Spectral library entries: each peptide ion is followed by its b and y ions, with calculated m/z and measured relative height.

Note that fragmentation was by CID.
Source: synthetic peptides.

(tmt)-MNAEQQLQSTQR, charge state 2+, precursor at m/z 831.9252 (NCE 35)
303.178 40 y2
361.211 320 b1
404.225 100 y3
430.733 30 y7++
475.254 480 b2
491.257 320 y4
546.291 350 b3
619.316 300 y5
675.333 999 b4
732.400 360 y6
803.392 430 b5
860.458 290 y7
931.451 749 b6
988.517 819 y8
1044.535 549 b7
1117.560 420 y9
1172.593 699 b8
1188.597 450 y10
1259.625 190 b9
1302.640 769 y11
1360.673 80 b10
1488.731 260 b11

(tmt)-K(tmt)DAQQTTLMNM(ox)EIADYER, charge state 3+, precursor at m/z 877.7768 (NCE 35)
351.731 624 b2++
451.279 250 b4++
467.225 624 y3
515.308 500 b5++
565.832 375 b6++
582.252 250 y4
587.428 125 b1
616.356 624 b7++
653.289 500 y5
672.898 624 b8++
700.813 125 y11++
702.455 250 b2
738.418 999 b9++
751.337 125 y12++
766.373 375 y6
773.492 125 b3
795.440 999 b10++
801.861 250 y13++
865.890 375 y14++
895.416 375 y7
901.551 375 b4
933.479 500 b12++
990.021 500 b13++
1025.539 250 b14++
1042.451 375 y8
1083.053 624 b15++
1130.657 125 b6
1156.494 375 y9
1164.584 250 b16++
1229.106 375 b17++
1287.534 250 y10
1400.618 125 y11

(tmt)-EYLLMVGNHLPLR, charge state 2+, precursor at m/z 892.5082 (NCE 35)
359.213 366 b1
385.256 324 y3
498.340 169 y4
518.790 28 y9++
522.276 563 b2
575.332 14 y10++
631.874 14 y11++
635.360 943 b3
643.842 324 b9++
700.384 141 b10++
713.405 42 y12++
748.444 985 b4
749.442 422 y6
805.452 70 b12++
806.463 943 y7
879.485 563 b5
905.532 520 y8
978.553 549 b6
1035.575 183 b7
1036.572 886 y9
1149.618 999 b8
1262.740 352 y11
1286.677 310 b9
1399.760 310 b10
1425.803 394 y12
1609.897 113 b12

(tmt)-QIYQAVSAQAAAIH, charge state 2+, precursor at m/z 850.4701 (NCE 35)
269.161 111 y2
340.198 111 y3
341.188 37 y7++
358.229 222 b1
411.235 74 y4
471.313 185 b2
482.272 148 y5
533.786 37 y11++
610.331 111 y6
634.376 148 b3
671.859 185 y13++
681.368 999 y7
762.435 222 b4
768.400 185 y8
833.472 962 b5
867.468 74 y9
932.540 851 b6
938.505 74 y10
1019.572 111 b7
1066.564 74 y11
1090.609 148 b8
1218.668 111 b9
1289.705 111 b10
1360.742 74 b11
1431.779 111 b12
1544.863 259 b13

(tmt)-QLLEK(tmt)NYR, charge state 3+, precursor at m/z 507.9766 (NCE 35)
175.119 160 y1
338.182 80 y2
358.229 260 b1
405.245 539 y4++
452.225 759 y3
469.766 170 y5++
471.313 380 b2
526.309 150 y6++
535.852 450 b5++
582.851 250 y7++
584.397 230 b3
592.874 999 b6++
674.405 849 b7++
713.440 320 b4
809.483 20 y4
938.526 20 y5
1051.610 10 y6
1164.694 20 y7

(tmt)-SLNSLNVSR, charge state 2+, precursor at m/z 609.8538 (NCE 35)
175.119 60 y1
262.151 50 y2
317.202 270 b1
361.219 50 y3
430.286 190 b2
475.262 100 y4
544.329 320 b3
588.346 200 y5
631.361 509 b4
675.378 220 y6
744.445 490 b5
789.421 480 y7
858.488 999 b6
902.505 430 y8
957.557 500 b7
1044.589 460 b8

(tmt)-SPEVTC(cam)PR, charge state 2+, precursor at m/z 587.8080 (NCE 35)
175.119 30 y1
272.172 80 y2
316.663 10 y5++
317.202 440 b1
414.255 20 b2
429.711 40 y7++
432.202 50 y3
533.250 90 y4
543.298 420 b3
632.318 390 y5
642.366 160 b4
743.414 160 b5
761.361 50 y6
858.414 999 y7
903.444 330 b6
1000.497 60 b7

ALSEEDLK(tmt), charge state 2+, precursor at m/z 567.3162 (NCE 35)
185.128 30 b2
272.160 100 b3
367.218 40 y4++
376.276 999 y1
401.203 100 b4
431.740 30 y5++
475.256 539 y6++
489.360 280 y2
530.246 270 b5
531.798 170 y7++
604.387 350 y3
645.273 220 b6
733.429 350 y4
758.357 420 b7
862.472 120 y5
949.504 190 y6

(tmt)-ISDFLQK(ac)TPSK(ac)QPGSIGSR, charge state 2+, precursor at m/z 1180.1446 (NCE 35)
343.254 40 b1
430.286 60 b2
432.257 10 y4
519.289 20 y5
545.313 649 b3
576.310 30 y6
673.363 619 y7
692.382 230 b4
694.885 20 b10++
777.915 50 y14++
801.421 160 y8
805.466 340 b5
933.524 390 b6
971.527 70 y9
1009.021 20 y18++
1058.559 30 y10
1103.630 549 b7
1155.612 999 y11
1204.677 509 b8
1256.659 450 y12
1388.762 30 b10
1426.765 270 y13
1554.823 180 y14
1558.868 100 b11
1667.907 100 y15
1686.926 300 b12
1814.976 340 y16
1841.001 10 b14
1930.003 40 y17

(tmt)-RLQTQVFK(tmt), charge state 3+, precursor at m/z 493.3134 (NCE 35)
262.176 55 y2++
314.211 55 b3++
364.734 111 b4++
375.739 111 y4++
376.276 389 y1
386.271 55 b1
426.263 55 y5++
428.764 555 b5++
478.298 999 b6++
523.344 721 y2
551.832 166 b7++
622.413 389 y3
750.471 55 y4